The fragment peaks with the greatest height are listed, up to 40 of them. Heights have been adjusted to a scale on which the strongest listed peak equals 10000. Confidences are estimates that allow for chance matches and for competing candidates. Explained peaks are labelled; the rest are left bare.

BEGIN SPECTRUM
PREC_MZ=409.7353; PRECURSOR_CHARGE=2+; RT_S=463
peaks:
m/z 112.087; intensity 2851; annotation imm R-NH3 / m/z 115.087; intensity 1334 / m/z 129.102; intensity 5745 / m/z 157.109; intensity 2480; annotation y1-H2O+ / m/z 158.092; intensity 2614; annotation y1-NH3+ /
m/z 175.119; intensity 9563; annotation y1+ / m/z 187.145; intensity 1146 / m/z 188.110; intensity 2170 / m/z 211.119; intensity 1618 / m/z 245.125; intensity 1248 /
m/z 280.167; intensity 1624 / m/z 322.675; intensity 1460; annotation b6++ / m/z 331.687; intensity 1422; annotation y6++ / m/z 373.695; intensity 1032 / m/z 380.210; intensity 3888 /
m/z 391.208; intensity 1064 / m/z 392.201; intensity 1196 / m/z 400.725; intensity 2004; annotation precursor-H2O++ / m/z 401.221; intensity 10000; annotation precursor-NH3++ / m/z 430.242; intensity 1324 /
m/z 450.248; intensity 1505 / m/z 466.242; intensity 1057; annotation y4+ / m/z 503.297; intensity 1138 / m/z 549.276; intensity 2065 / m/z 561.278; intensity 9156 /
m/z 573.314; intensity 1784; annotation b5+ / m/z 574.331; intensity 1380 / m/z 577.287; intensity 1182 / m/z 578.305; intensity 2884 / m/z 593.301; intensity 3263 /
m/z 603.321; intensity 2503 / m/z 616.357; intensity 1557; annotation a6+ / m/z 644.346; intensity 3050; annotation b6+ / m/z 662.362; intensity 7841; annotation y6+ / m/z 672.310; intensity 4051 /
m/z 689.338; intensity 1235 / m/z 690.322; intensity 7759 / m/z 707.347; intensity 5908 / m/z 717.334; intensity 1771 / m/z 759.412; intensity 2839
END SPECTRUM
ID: RPVGYAR (0.90)
Theoretical neutral mass: 817.4559 Da
Error: +0.2 ppm
Cleavages seen: 4 of 6
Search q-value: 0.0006
From protein: Amidohydrolase (Amuc_1688, B2UM62)
Residues: 238-244
Measured neutral mass: 817.456 Da
Residues the ladder does not order: P2-V3, G4-Y5
Probable co-eluting peptide: ARYTGPR [z=2] - b3+ 391.208, y4+ 430.242, b5+ 549.276, y5+ 593.301

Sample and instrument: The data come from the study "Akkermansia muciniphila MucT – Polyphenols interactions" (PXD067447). Origin (species): Akkermansia muciniphila ATCC BAA-835. Sample details: strain: MucT (ATCC BAA-835); material: cells; medium: basal medium; treatment: vehicle control; time: 12 h. The proteins underwent trypsin digestion. Spectra were recorded on Orbitrap Exploris 480 using HCD fragmentation.